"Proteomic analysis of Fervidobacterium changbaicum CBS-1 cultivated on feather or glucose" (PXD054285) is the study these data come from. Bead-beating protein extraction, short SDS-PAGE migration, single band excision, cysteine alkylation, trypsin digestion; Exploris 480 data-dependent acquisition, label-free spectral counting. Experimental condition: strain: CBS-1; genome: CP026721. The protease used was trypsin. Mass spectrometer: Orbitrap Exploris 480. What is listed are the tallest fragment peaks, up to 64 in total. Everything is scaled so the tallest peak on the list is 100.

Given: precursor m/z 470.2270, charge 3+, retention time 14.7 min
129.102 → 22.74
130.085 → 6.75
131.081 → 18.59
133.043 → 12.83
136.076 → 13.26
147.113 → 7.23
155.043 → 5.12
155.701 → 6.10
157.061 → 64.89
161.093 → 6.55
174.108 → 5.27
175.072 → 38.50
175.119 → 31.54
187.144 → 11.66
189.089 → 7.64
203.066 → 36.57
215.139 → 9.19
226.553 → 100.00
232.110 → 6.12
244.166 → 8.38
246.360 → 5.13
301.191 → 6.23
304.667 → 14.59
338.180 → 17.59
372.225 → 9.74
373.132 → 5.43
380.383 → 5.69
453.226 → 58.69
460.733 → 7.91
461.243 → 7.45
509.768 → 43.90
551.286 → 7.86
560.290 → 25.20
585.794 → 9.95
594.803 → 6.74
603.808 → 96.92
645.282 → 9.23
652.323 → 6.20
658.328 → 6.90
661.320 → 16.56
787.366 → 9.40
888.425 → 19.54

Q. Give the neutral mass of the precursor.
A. 1407.659 Da; that is (m/z − 1.00728) times 3.

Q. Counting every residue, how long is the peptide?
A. A total of 12 residues.

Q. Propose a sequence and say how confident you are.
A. SDSTITENETRR
Conf.: 0.99
Could also be: -

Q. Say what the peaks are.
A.
y10²⁺ 603.808
y7²⁺ 453.226
y8²⁺ 509.768
a2 175.072
b2 203.066
y1 175.119
y9²⁺ 560.290
y7-NH3 888.425
y5²⁺ 338.180
y11²⁺ 661.320
int. TI-CO 187.144
y6-NH3 787.366
int. TI 215.139
y9-H2O²⁺ 551.286
int. ST 189.089
y5-NH3 658.328
y10-H2O²⁺ 594.803
int. ST-CO 161.093
b4-H2O 373.132

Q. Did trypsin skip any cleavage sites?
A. Yes, 1: after R11.

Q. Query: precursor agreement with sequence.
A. m/z calculated: 470.2269. Resulting error: +0.1 ppm.

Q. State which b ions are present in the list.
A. b2.